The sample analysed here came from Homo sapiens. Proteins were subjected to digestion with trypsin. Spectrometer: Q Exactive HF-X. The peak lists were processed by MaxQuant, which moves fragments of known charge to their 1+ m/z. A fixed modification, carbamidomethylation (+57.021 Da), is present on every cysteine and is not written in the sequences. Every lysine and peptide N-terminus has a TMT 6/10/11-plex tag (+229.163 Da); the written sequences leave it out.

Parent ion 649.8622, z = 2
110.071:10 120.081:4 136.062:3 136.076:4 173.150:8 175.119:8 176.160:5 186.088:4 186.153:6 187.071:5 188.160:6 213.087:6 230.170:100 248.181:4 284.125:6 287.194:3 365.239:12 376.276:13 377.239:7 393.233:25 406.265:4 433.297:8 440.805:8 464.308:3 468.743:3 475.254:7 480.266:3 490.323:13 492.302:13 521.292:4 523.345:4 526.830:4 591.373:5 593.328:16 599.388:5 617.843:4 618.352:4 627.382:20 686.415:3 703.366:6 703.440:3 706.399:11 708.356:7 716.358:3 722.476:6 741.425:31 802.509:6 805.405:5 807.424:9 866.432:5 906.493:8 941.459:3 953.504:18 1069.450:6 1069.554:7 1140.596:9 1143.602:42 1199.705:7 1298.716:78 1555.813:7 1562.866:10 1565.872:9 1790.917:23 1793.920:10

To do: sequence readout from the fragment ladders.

The neutral mass calculated from the precursor m/z 649.8622 and charge 2+ is 1297.710 Da.

Here is the y series, read from the C-terminus and starting from water plus a proton (19.018):
y1 376.276: +357.258 = K(+229.16)
y2 433.297: +57.021 = G
y3 593.328: +160.031 = C(+57.02)
y4 708.356: +115.028 = D
y5 807.424: +99.068 = V
y6 906.493: +99.069 = V
Final y -> MH+: 392.22 = Y with the terminal +229.16

b ions: N-terminus first, starting mass one proton (1.007):
b1 393.233: +392.226 = Y with the terminal +229.16
b2 492.302: +99.069 = V
b3 591.373: +99.071 = V
b4 706.399: +115.026 = D
b5 866.432: +160.033 = C(+57.02)
The gap from the last b ion to the whole peptide (MH+, less water) is 414.27, which corresponds to a gap consistent with G + K(+229.16)

Spectrum assigned to YVVDCGK (calc. 1297.711 Da).

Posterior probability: 99%
Matched peaks:
  376.276 y1+
  433.297 y2+
  593.328 y3+
  708.356 y4+
  807.424 y5+
  906.493 y6+
  393.233 b1+
  492.302 b2+
  591.373 b3+
  706.399 b4+
  866.432 b5+
  365.239 a1+
  464.308 a2+
  1298.716 precursor+
  136.076 Y immonium
  230.170 tag ion